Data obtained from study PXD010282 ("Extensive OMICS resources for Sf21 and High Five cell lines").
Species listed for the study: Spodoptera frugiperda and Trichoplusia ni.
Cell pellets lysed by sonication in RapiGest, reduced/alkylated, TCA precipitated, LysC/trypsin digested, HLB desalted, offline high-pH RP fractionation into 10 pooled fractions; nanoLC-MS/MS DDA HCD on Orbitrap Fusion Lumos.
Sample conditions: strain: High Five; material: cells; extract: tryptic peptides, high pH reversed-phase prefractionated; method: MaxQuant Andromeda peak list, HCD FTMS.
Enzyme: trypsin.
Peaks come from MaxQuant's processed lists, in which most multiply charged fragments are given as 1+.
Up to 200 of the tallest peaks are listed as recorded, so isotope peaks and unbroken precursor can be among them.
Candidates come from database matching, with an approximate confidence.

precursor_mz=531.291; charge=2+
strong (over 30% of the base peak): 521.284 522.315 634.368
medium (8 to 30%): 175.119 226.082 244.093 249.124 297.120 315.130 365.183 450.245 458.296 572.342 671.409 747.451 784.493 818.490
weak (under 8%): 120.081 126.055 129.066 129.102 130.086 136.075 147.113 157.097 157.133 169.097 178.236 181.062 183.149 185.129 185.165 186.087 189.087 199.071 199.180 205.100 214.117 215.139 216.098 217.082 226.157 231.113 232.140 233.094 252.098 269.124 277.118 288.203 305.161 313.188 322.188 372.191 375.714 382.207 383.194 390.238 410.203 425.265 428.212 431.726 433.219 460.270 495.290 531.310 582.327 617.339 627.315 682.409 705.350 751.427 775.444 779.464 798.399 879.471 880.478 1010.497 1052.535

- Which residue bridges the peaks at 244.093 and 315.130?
  The spacing comes out at 71.037. That corresponds to alanine (A), residue mass 71.037.

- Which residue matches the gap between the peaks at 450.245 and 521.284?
  With a residue mass of 71.037, alanine (A) matches the gap of 71.039.

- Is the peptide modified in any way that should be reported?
  No, none to report.

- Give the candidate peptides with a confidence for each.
  ENAILAQFR (confidence 99%)

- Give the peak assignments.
  imm. F 120.08
int. AI-CO 157.13
y1+ 175.12
int. AI 185.13
int. NA 186.09
a2+ 216.10
b2-H2O+ 226.08
b2+ 244.09
b3-H2O+ 297.12
y2-NH3+ 305.16
int. LAQ 313.19
b3+ 315.13
y2+ 322.19
b4-H2O+ 410.20
b4+ 428.21
y3-NH3+ 433.22
y3+ 450.25
y4+ 521.28
y5-NH3+ 617.34
y5+ 634.37
y6+ 747.45
y7+ 818.49